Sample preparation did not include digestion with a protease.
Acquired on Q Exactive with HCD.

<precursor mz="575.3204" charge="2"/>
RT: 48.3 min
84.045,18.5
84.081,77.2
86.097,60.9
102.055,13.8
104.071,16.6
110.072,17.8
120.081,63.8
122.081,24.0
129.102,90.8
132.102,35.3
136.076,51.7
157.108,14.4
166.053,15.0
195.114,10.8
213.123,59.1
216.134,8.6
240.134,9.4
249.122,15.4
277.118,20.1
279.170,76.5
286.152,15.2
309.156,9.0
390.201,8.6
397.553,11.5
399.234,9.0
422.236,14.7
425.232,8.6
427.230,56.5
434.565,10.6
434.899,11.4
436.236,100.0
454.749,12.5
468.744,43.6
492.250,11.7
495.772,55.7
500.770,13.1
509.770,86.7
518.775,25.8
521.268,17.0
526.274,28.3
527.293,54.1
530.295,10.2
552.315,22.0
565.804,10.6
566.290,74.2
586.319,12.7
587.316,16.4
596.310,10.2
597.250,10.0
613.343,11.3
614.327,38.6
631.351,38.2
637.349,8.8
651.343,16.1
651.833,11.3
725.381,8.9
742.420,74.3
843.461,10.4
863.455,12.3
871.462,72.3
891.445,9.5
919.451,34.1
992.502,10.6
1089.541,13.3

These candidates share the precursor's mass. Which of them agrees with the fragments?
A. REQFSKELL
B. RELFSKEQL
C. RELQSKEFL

C, which is RELQSKEFL. b and y ions that find a matching peak: 3 for A, 4 for B and 10 for C.

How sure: 0.90
What each peak is:
- 84.045: immonium E-H2O
- 84.081: immonium K-NH3
- 86.097: immonium L/I
- 102.055: immonium E
- 120.081: immonium F
- 132.102: y1
- 216.134: int SK
- 249.122: int EF-CO
- 277.118: int EF
- 279.170: y2
- 286.152: b2
- 390.201: y3-H2O
- 399.234: b3
- 427.230: b7-H2O^2
- 436.236: b7^2
- 500.770: b8-H2O^2
- 509.770: b8^2
- 527.293: b4
- 596.310: b5-H2O
- 614.327: b5
- 742.420: b6
- 871.462: b7